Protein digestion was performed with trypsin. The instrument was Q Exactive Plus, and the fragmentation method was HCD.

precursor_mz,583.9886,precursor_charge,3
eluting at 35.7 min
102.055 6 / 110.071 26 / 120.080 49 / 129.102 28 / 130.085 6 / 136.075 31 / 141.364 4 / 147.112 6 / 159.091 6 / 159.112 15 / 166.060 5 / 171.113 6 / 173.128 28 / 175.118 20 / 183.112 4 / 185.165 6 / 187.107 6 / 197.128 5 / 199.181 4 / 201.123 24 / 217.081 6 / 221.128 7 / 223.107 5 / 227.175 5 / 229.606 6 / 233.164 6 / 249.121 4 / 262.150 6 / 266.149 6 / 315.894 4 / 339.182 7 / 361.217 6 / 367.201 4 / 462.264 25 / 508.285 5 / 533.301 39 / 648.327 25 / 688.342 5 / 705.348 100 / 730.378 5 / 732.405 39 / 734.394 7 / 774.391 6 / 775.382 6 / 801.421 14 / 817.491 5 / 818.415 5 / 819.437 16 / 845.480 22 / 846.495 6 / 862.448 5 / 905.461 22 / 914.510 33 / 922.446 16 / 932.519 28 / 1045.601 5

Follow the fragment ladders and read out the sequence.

The precursor, m/z 583.9886 with charge state 3+, has neutral mass 1748.944 Da.

y series read C-terminus first; origin at water plus a proton (19.018):
y1 175.118: +156.100 = R
y2 262.150: +87.032 = S
y3 361.217: +99.067 = V
y4 462.264: +101.047 = T
y5 533.301: +71.037 = A
y6 648.327: +115.026 = D
y7 705.348: +57.021 = G
y9 905.461: +200.113 = perhaps L/I + S, or T + V (order unknown)
MH+ - last y ion: 844.49 = residues not identified by this step

The b series goes from the N-terminus, and its starting value is a proton (1.007):
b ion 732.405: +731.398 = residues not identified by this step
b ion 845.480: +113.075 = L/I
b ion 932.519: +87.039 = S
b ion 1045.601: +113.082 = L/I

Together the steps give [731.398 Da]LSLGDATVSR, with each open stretch written as its mass. Mass does not tell L from I, so L stands for either.

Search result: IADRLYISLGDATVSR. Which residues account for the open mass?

IADRLY weighs 731.397, for the gap of 731.398.
The whole peptide comes to 1748.942 Da, against 1748.944 measured.

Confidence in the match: high
Labelled peaks:
  136.08 imm(Y)
  159.11 internal VS-CO
  171.11 internal LG
  173.13 internal IS-CO
  175.12 y1
  183.11 internal IS-H2O
  187.11 internal VS
  201.12 internal IS
  262.15 y2
  361.22 y3
  462.26 y4
  533.30 y5
  648.33 y6
  705.35 y7
  732.41 b6
  817.49 a7
  845.48 b7
  905.46 y9
  914.51 b8-H2O
  932.52 b8
  1045.60 b9